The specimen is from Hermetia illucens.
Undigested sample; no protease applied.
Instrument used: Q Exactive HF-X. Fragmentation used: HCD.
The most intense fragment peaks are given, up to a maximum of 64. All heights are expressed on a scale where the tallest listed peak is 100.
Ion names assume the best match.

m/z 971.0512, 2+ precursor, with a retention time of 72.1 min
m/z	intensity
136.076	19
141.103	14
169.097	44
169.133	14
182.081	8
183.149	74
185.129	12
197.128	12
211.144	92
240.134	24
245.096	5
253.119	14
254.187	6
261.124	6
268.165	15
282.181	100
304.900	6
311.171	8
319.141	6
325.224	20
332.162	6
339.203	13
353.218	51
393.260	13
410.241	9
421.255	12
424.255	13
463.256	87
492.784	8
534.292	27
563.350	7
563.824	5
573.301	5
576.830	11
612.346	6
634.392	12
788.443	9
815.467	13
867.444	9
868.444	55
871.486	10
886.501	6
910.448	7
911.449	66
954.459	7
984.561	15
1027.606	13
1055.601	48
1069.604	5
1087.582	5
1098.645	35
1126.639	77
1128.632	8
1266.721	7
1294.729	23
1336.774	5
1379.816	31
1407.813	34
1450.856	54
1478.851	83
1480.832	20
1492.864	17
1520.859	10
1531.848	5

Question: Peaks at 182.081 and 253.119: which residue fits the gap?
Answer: Spacing 71.038 -> alanine (A), residue mass 71.037.

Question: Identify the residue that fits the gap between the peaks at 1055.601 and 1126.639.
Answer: Gap: 71.038 | Match: alanine (A) | Residue mass: 71.037

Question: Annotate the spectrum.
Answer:
182.081  y1
253.119  y2
463.256  y4
534.292  y5
815.467  y8
886.501  y9
240.134  b3
339.203  b4
410.241  b5
573.301  b6
871.486  b9
984.561  b10
492.784  b10(2+)
1055.601  b11
1126.639  b12
563.824  b12(2+)
612.346  b13(2+)
1294.729  b14
1407.813  b15
1478.851  b16
1027.606  a11
1098.645  a12
1379.816  a15
1450.856  a16
268.165  APV internal
282.181  PAI internal
311.171  AAPA internal
353.218  LAAP internal
136.076  immonium Y

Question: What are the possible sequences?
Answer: AAPVAYAARLAAPAIAPLAY (confidence 98%)

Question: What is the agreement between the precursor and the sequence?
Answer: Error in ppm: -0.3 (calculated m/z 971.0515).

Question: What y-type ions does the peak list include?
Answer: y1, y2, y4, y5, y8 and y9.

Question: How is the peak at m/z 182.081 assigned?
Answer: m/z 182.081 is identified as y1, representing the last residue (Y), charge 1+.

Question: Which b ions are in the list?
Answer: b3, b4, b5, b6, b9, b10, b11, b12, b13, b14, b15 and b16.